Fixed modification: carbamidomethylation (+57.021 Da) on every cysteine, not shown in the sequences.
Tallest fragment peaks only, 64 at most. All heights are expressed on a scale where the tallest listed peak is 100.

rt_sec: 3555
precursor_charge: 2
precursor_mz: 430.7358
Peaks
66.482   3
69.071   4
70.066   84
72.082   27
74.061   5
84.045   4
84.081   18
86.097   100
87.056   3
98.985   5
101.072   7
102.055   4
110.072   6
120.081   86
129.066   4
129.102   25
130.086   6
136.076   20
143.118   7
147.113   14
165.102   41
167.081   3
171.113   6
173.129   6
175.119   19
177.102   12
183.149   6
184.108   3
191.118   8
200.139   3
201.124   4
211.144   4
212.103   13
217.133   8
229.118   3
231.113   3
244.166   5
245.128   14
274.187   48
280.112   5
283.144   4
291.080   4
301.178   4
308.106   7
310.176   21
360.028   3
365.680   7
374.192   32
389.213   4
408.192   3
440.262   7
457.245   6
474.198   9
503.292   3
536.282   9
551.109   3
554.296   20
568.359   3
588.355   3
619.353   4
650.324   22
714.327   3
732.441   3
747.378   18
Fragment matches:
mz,ion
175.119,y1
274.187,y2
389.213,y3
536.282,y4
650.324,y5
747.378,y6
374.192,y6²⁺
211.144,b2
365.680,y6-NH3²⁺
183.149,a2
184.108,internal PN-CO
212.103,internal PN
474.198,internal PNFD
70.066,imm(P)
72.082,imm(V)
86.097,imm(L/I)
87.056,imm(N)
120.081,imm(F)
Best candidate: IPNFDVR
P(correct): 99%
Calculated monoisotopic mass: 859.4552 Da; Intensity explained: 58%; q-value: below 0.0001; Protein's organism: Homo sapiens; Observed mass: 859.457 Da; Residues whose order the peaks leave open: none

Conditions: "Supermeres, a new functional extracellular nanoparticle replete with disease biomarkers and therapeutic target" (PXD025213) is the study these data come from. Species: Homo sapiens. Proteins were cut into peptides with trypsin. Mass spectrometer: Q Exactive Plus. Fragmentation method: HCD.